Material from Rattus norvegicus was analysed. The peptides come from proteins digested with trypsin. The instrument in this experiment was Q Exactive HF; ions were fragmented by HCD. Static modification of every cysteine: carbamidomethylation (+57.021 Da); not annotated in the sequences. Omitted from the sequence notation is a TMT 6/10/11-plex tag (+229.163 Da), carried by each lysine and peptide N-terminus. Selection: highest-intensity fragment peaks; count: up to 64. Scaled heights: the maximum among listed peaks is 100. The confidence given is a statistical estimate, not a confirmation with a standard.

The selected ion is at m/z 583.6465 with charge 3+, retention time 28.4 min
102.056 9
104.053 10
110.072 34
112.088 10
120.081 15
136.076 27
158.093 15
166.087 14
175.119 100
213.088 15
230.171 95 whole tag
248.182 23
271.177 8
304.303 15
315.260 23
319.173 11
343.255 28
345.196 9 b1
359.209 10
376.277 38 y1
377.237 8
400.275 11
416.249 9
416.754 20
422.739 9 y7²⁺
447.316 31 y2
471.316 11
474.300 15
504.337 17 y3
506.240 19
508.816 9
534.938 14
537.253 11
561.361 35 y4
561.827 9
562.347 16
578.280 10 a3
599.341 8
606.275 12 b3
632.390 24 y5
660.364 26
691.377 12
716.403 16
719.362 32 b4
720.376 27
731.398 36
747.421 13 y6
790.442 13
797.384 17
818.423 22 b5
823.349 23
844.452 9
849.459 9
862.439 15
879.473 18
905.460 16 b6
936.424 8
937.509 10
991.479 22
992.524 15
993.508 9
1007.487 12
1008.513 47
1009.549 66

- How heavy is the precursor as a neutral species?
  1747.918 Da. Working: subtract the proton mass 1.00728 from the m/z, then multiply by 3.

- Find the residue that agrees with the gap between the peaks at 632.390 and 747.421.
  Spacing 115.031 -> aspartate (D), residue mass 115.027.

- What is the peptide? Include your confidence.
  N[+0.9840]CTIVSPDAGGAK (high, 99%)

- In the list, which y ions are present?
  y1, y2, y3, y4, y5, y6 and y7.

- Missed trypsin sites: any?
  No site was missed.

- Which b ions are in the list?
  b1, b3, b4, b5 and b6.

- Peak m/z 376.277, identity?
  The m/z 376.277 peak is y1, meaning the last residue (K), charge 1+.